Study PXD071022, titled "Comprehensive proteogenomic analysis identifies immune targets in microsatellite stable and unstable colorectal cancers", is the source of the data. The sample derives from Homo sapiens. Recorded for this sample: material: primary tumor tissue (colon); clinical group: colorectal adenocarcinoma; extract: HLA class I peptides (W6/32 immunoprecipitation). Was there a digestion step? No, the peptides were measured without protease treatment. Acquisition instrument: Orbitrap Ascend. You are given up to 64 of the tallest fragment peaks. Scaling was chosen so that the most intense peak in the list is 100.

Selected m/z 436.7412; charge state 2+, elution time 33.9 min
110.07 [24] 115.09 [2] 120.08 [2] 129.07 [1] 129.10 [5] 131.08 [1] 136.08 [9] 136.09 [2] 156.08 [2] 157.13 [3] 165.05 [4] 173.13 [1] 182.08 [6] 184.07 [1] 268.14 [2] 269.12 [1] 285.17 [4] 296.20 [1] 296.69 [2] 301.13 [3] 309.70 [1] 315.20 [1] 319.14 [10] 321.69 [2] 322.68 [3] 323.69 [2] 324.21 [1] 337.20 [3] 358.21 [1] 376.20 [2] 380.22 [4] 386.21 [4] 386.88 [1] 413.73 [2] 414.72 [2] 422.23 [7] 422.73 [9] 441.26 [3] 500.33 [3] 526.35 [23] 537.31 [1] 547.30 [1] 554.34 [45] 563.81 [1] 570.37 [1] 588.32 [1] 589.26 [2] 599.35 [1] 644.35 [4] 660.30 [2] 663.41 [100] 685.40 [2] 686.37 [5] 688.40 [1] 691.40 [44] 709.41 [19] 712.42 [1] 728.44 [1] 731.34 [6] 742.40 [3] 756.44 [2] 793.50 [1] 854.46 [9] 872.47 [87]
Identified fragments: 182.08 is y1 +Y; 319.14 is y2 +H; 588.32 is y5 +VGL; 129.07 is b2 +AG; 285.17 is b3 +R; 441.26 is b5 +VG; 554.34 is b6 +L; 691.40 is b7 +H; 301.13 is y2-H2O; 268.14 is b3-NH3; 537.31 is b6-NH3; 337.20 is b7-H2O++; 526.35 is a6; 663.41 is a7; 872.47 is p; 110.07 is imm H; 136.08 is imm Y
Sequence: AGRVGLHY
Confidence in the match: firm, 99%
PTMs: none; Theoretical neutral mass: 871.4664 Da; Matched intensity: 72%; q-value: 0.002; Observed mass: 871.468 Da; Order taken from the database: A1-G2, V4-G5